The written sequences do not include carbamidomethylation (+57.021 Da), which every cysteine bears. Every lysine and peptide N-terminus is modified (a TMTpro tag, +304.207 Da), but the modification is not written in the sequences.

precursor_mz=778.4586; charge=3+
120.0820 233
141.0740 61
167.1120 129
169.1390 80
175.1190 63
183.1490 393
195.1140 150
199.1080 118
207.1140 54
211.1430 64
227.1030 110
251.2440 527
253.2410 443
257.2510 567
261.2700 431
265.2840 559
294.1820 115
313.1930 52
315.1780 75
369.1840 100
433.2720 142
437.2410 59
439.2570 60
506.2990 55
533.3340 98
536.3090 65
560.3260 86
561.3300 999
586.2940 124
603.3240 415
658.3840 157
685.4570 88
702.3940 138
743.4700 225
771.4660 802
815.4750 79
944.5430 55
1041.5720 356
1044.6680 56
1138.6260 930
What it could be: {"AGQPLPLTLPPELVPPSFR": "secure"}
Formula: C104[13C]7H178N24[15N]2O28; Monoisotopic mass: 2332.3479 Da; Precursor mass error: +2.6 ppm; Share of listed intensity explained: 63%; Backbone bonds with an ion: 10 of 18; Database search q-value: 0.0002; Precursor neutral mass: 2332.354 Da
Fragment matches: immonium F at 120.0820; y1 at 175.1190; int PL-CO at 183.1490; int PP at 195.1140; int PE-CO at 199.1080; int PL at 211.1430; int PE at 227.1030; int VPP at 294.1820; b2 at 433.2720; int LPPE at 437.2410; int PELV at 439.2570; a3 at 533.3340; int PPELV at 536.3090; b3 at 561.3300; y5-NH3 at 586.2940; y5 at 603.3240; b4 at 658.3840; y6 at 702.3940; a5 at 743.4700; b5 at 771.4660; y7 at 815.4750; y9 at 1041.5720; y10 at 1138.6260

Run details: The biological material was derived from Cricetulus griseus. Cell pellets lysed in RIPA, reduced/alkylated, on-bead trypsin digestion (KingFisher), TMTpro 16plex labeling, mixed, high-pH reversed-phase fractionation; nanoLC on Aurora C18 column with timsTOF Pro in DDA-PASEF positive mode. Sample conditions: run type: fraction series; strain: CHO-K1 GS; material: cells; extract: tryptic peptides, high pH reversed-phase fraction; fraction: fraction 4. enzyme=trypsin. Spectra were acquired on timsTOF Pro.